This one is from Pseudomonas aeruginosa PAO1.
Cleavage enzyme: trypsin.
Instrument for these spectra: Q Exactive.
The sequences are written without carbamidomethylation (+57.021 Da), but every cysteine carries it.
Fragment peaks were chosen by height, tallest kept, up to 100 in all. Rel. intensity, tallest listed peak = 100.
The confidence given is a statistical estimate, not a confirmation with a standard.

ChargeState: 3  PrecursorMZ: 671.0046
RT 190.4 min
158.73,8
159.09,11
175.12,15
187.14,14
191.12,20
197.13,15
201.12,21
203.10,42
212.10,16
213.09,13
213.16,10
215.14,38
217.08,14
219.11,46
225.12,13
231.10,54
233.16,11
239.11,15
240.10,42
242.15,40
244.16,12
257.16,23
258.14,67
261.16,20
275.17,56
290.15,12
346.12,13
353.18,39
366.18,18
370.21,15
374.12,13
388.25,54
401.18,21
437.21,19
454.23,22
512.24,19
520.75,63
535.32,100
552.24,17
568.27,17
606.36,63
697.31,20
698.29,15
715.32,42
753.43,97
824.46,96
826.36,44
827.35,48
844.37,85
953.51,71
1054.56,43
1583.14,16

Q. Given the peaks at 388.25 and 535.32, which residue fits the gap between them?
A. For a gap of 147.07, the match is phenylalanine (F), with residue mass 147.07.

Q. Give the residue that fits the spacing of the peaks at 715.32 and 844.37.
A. The separation is 129.05, consistent with glutamate (E) at residue mass 129.04.

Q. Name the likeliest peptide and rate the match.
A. QQLTDEELTEAFAFLQK [99%]

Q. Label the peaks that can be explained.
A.
ion	m/z
internal LT-CO	187.14
internal AF-CO	191.12
internal LT-H2O	197.13
internal TE-CO	203.10
internal TE-H2O	213.09
internal LT	215.14
internal TD	217.08
internal AF	219.11
internal TE	231.10
internal FL-CO	233.16
b2-H2O	239.11
b2-NH3	240.10
internal QL	242.15
y2-H2O	257.16
y2-NH3	258.14
internal FL	261.16
y2	275.17
internal AFA	290.15
internal TDE	346.12
b3-NH3	353.18
internal FAF	366.18
b3	370.21
internal DEE	374.12
y3	388.25
b4-NH3	454.23
y4	535.32
b5-H2O	568.27
y5	606.36
b6-H2O	697.31
b6-NH3	698.29
b6	715.32
y6	753.43
y7	824.46
b7-H2O	826.36
b7	844.37
y8	953.51
y9	1054.56

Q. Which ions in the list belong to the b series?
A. b3, b6 and b7.